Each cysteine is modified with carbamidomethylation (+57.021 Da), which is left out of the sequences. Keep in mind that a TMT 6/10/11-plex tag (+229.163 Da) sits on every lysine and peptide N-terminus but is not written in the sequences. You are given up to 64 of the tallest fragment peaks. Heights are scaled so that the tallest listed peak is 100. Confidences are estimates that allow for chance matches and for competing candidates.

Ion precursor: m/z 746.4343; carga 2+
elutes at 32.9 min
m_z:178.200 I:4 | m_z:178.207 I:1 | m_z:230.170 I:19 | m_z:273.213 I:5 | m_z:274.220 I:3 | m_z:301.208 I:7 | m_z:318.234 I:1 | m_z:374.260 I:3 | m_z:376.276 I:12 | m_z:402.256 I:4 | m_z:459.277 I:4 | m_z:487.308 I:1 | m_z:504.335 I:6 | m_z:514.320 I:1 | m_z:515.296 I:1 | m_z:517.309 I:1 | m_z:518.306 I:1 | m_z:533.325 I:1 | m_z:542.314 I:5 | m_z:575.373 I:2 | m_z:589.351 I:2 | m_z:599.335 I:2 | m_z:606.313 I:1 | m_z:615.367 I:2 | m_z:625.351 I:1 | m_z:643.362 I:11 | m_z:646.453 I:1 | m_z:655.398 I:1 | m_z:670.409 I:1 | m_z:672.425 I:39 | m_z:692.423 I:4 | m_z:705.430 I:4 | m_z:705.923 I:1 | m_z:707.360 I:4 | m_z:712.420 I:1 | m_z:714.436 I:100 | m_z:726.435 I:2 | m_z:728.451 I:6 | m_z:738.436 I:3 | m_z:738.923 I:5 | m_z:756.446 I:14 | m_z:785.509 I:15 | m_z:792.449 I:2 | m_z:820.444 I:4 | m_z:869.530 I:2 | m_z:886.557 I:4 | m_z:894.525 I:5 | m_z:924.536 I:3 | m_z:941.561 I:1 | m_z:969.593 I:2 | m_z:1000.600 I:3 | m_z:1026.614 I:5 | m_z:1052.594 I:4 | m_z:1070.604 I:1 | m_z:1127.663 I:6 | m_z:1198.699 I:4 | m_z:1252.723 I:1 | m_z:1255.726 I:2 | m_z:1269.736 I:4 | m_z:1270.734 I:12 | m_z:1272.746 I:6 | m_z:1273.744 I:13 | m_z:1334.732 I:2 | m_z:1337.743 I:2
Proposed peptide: ATGM(ox)TLPAQK, 99%
Elemental formula: C59[13C]8H116N14[15N]2O19S
Precursor mass error: +0.5 ppm
Intensity explained: 73%
Bond coverage: 9 of 9
Protein match: Antiviral innate immune response receptor RIG-I (Rigi, Q6Q899)
Organism: Mus musculus
Observed mass: 1490.854 Da
Assigned peaks: 376.276 y1, 504.335 y2, 575.373 y3, 672.425 y4, 785.509 y5, 886.557 y6, 301.208 b1, 402.256 b2, 459.277 b3, 606.313 b4, 707.360 b5, 820.444 b6, 487.308 y2-NH3, 655.398 y4-NH3, 869.530 y6-NH3, 969.593 y7-CH4SO, 1026.614 y8-CH4SO, 1127.663 y9-CH4SO, 542.314 b4-CH4SO, 643.362 b5-CH4SO, 756.446 b6-CH4SO, 924.536 b8-CH4SO, 1052.594 b9-CH4SO, 273.213 a1, 374.260 a2, 792.449 a6, 714.436 p-CH4SO++, 230.170 cleaved tag

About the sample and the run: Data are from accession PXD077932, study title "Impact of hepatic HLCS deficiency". The biological source of the sample is Mus musculus. Sample conditions: run type: fraction series; material: liver; genotype: Hlcs floxed; time: 24 h fasted; tmt mix: eGFP-injected control and iCre-injected Hlcs liver knockout; fraction: 3. Proteins were proteolysed with trypsin. Mass spectrometer Orbitrap Fusion Lumos, fragmentation HCD.